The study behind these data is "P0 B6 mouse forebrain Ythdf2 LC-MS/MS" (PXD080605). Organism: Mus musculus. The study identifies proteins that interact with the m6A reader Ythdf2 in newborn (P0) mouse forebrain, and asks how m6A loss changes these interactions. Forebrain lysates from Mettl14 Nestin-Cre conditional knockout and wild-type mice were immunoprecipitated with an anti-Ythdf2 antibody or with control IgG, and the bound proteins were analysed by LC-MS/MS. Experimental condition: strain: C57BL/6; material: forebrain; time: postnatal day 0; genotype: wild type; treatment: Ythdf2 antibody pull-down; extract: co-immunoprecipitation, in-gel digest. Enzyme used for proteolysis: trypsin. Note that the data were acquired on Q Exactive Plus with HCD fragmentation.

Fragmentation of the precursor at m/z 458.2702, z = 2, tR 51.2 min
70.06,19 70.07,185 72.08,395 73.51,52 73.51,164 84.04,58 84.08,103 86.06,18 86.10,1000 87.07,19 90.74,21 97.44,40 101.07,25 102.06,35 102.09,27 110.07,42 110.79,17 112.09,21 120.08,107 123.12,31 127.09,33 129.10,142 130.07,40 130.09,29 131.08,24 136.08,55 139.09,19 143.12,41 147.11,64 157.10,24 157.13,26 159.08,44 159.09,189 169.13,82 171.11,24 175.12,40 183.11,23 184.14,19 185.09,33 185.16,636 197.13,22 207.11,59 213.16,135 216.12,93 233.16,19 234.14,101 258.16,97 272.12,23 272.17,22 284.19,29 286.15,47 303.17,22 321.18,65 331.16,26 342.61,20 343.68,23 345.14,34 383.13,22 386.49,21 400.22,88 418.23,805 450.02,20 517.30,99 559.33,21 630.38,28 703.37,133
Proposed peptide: LVWVPSSK (confidence 99%)
Modifications: none
Elemental formula: C44H70N10O11
Calculated monoisotopic mass: 914.5226 Da
Precursor error: +3.6 ppm
Intensity explained: 75%
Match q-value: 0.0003
Taxon: Mus musculus
Precursor neutral mass: 914.526 Da
Peak identities: 86.10 -> imm. L/I; 418.23 -> y4; 185.16 -> a2; 72.08 -> imm. V; 159.09 -> imm. W; 70.07 -> imm. P; 129.10 -> y1-H2O; 213.16 -> b2; 703.37 -> y6; 84.08 -> imm. K-NH3; 234.14 -> y2; 517.30 -> y5; 258.16 -> int. VW-CO; 400.22 -> y4-H2O; 169.13 -> int. VP-CO; 321.18 -> y3; 147.11 -> y1; 286.15 -> int. VW; 185.09 -> int. PS; 130.09 -> y1-NH3; 157.10 -> int. PS-CO; 343.68 -> y6-NH3^2; 272.12 -> int. PSS; 197.13 -> int. VP; 303.17 -> y3-H2O